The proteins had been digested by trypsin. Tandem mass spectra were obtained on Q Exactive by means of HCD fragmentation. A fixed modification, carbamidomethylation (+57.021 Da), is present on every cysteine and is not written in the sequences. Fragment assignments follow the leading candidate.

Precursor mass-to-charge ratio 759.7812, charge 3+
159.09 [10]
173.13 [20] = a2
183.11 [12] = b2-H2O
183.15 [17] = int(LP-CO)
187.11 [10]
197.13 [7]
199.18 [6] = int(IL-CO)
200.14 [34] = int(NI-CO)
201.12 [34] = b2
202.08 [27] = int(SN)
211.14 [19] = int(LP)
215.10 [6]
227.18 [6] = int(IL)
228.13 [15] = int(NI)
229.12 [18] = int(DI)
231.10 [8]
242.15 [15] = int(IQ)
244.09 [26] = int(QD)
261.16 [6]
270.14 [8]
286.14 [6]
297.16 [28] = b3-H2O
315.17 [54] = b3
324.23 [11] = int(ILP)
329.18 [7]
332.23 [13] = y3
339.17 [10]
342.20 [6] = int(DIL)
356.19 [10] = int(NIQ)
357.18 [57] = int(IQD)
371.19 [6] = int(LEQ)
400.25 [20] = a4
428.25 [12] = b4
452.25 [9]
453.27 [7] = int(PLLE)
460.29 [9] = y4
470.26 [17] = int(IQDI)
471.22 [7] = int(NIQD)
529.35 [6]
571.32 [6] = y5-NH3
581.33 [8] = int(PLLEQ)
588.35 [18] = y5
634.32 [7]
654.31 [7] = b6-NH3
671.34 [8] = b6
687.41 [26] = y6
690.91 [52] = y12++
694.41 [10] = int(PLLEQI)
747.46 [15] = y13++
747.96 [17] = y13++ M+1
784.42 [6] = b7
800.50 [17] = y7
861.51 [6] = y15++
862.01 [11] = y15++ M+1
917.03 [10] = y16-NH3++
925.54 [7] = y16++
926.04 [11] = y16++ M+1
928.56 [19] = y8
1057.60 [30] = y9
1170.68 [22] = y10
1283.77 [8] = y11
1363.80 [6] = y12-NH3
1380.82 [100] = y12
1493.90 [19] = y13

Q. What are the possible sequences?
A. ISNIQDILPLLEQIVQQGKK - confident, 99%

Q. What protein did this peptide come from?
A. Chaperonin GroEL (groEL, P48212, Acetivibrio thermocellus), residues 225 to 244.

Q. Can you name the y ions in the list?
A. y3, y4, y5, y6, y7, y8, y9, y10, y11, y12, y13, y15 and y16.

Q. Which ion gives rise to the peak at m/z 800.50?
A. That peak, m/z 800.50, is y7: the last 7 residues (IVQQGKK), charge 1+.